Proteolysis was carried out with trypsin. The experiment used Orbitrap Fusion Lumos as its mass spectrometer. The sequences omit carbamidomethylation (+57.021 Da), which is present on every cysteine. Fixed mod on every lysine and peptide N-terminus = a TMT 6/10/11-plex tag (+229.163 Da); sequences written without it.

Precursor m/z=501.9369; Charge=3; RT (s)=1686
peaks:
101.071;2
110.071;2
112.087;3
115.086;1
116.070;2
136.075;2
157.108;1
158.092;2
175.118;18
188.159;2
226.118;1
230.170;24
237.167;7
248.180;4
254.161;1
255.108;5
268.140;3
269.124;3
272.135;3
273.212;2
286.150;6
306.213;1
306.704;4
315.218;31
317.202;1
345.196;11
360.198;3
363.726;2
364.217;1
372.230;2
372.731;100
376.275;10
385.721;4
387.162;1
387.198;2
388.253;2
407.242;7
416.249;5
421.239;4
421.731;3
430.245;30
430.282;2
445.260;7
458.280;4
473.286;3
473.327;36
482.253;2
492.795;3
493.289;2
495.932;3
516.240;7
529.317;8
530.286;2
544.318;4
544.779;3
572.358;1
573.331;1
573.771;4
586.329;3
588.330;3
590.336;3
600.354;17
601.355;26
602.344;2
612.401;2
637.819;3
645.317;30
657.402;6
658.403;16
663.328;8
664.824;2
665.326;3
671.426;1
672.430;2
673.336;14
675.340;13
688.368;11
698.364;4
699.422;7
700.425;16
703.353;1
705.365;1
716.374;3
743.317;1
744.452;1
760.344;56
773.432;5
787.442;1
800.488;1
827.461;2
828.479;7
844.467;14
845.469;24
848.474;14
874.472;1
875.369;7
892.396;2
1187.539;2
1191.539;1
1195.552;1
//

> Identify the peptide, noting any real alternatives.
- WNDN(deam)DRPK - firm, 99%

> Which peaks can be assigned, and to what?
376.275 (y1), 473.327 (y2), 237.167 (y2(2+)), 315.218 (y3(2+)), 744.452 (y4), 372.731 (y4(2+)), 430.245 (y5(2+)), 544.779 (y7(2+)), 416.249 (b1), 530.286 (b2), 645.317 (b3), 760.344 (b4), 875.369 (b5), 516.240 (b6(2+)), 612.401 (y3-NH3), 306.704 (y3-NH3(2+)), 363.726 (y4-H2O(2+)), 364.217 (y4-NH3(2+)), 421.239 (y5-H2O(2+)), 421.731 (y5-NH3(2+)), 743.317 (b4-NH3), 388.253 (a1), 495.932 (p-H2O(3+)), 254.161 (int. RP), 272.135 (int. DR), 387.162 (int. N(deam)DR), 112.087 (imm(R-NH3)), 230.170 (tag ion)

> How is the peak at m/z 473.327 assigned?
You are looking at y2 at m/z 473.327, which corresponds to the last 2 residues (PK), charge 1+.

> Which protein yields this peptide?
medium-chain acyl-CoA ligase (ACSM1, A0ABI7Z394), residues 40 to 47.